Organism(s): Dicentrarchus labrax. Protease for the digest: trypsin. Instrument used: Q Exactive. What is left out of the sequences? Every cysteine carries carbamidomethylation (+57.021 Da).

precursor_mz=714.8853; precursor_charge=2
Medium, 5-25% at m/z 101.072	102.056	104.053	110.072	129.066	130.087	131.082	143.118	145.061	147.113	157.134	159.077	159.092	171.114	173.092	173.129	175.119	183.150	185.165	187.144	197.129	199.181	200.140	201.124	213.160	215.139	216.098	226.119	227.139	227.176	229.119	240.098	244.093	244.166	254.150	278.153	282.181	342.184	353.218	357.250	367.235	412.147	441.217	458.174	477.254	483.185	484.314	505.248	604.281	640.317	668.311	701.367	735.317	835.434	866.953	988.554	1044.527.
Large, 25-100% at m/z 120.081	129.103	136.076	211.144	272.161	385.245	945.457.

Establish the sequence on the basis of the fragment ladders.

The precursor, m/z 714.8853 with charge state 2+, has neutral mass 1427.756 Da.

Start at 19.018 (water plus a proton) and follow the y series from the C-terminus:
y1 147.113: +128.095 = K
y2 278.153: +131.040 = M
y3 441.217: +163.064 = Y
y4 604.281: +163.064 = Y
y5 735.317: +131.036 = M
y7 945.457: +210.140 = a gap that fits L/I + P (order open)
y8 1044.527: +99.070 = V
Last y ion to MH+: 384.24 = an unresolved gap

Stepping through the b ions from the N-terminus, beginning from a proton (1.007):
b2 159.077: +158.070 = a gap that fits A + S, or G + T (order open)
b3 272.161: +113.084 = L/I
b4 385.245: +113.084 = L/I
b5 484.314: +99.069 = V
b? 988.554: +504.240 = an unresolved gap
What remains between the final b ion and the whole peptide (MH+, less water)? 422.20 = an unresolved gap

Sequence with mass gaps: {158.070}LLV{210.140}MYYMK. I and L are not distinguished.

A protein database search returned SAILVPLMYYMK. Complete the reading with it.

SA accounts for the 158.070 gap (calc. 158.069).
PL accounts for the 210.140 gap (calc. 210.137).
Peptide mass: 1427.756 Da (calculated).

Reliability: 99%
Ions assigned:
- b3, 272.161
- y7, 945.457
- imm(Y), 136.076
- b4, 385.245
- y1-H2O, 129.103
- int PL, 211.144
- int PLMY, 505.248
- int PLM, 342.184
- y1, 147.113
- b2, 159.077
- int IL, 227.176
- y4, 604.281
- int PLMYY, 668.311
- int PL-CO, 183.150
- y3, 441.217
- y8, 1044.527
- y1-NH3, 130.087
- a3, 244.166
- imm(M), 104.053
- int VP, 197.129
- int LV, 213.160
- int IL-CO, 199.181
- int LV-CO, 185.165
- y5, 735.317
- a4, 357.250
- y2, 278.153
- b4-H2O, 367.235
- int MYY, 458.174
- b9, 988.554
- b3-H2O, 254.150
- a2, 131.082
- b5, 484.314